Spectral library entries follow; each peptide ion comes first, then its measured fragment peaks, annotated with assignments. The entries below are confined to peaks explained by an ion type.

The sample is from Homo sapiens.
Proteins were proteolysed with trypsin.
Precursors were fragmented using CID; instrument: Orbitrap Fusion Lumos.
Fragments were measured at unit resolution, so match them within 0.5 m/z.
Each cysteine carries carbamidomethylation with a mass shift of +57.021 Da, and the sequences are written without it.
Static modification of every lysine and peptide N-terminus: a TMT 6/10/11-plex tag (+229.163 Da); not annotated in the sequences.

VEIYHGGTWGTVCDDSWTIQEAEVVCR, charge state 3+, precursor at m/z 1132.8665
(458.27 | 0.23) = b2
(533.26 | 0.26) = y4
(571.32 | 0.26) = b3
(662.32 | 0.22) = y5
(716.39 | 0.29) = b4-H2O or y6-NH3
(733.44 | 0.41) = y6
(734.45 | 0.68) = b4
(735.39 | 0.26) = b4 M+1
(765.56 | 0.21) = b12++
(862.47 | 0.52) = y7
(863.47 | 0.27) = y7 M+1
(871.52 | 0.42) = b5
(903.05 | 0.47) = b14++
(973.54 | 0.31) = y8-NH3
(990.45 | 0.82) = y8
(1103.55 | 0.44) = y9
(1204.67 | 1.00) = y10
(1205.59 | 0.81) = y10 M+1
(1206.85 | 0.43) = y20++
(1390.70 | 0.25) = y11
(1391.69 | 0.27) = y11 M+1
(1477.71 | 0.35) = y12
(1592.71 | 0.21) = y13
(1867.73 | 0.20) = y15
Estimated confidence: secure, 99%